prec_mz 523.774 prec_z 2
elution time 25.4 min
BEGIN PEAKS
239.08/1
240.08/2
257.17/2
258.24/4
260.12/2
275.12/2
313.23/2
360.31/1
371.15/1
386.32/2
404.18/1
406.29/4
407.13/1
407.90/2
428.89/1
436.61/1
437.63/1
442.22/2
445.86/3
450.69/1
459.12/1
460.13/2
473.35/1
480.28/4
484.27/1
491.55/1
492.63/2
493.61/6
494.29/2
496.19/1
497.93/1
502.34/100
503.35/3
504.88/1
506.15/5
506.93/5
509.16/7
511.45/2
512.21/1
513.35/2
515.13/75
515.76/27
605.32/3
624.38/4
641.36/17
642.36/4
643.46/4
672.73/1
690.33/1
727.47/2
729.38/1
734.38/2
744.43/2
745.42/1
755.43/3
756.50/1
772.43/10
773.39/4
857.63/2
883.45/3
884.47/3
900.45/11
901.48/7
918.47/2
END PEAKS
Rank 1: [Carbamyl]-IREAQMQK
How sure: 85%
Modifications: carbamylation on the N-terminus; Explained intensity: 43%; Backbone bonds with an ion: 6 of 7; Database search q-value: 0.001; Protein's organism: Bacillus subtilis; Order taken from the database: R2-E3
Annotation:
mz,ion
258.24,y2-17
406.29,y3
407.13,y3 isotope
442.22,b3
445.86,y7^2+
513.35,b4
515.13,prec-18^2+
605.32,y5
624.38,b5-17
641.36,b5
642.36,b5 isotope
755.43,b6-17
756.50,b6-17 isotope
772.43,b6
773.39,b6 isotope
883.45,b7-17
884.47,b7-17 isotope
900.45,b7
901.48,b7 isotope

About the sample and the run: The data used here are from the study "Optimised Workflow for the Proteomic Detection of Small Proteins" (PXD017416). Sample: Bacillus subtilis subsp. subtilis str. 168. Digestion enzyme: trypsin. Ion dissociation was performed by CID. MS2 resolution: low (0.5 m/z tolerance).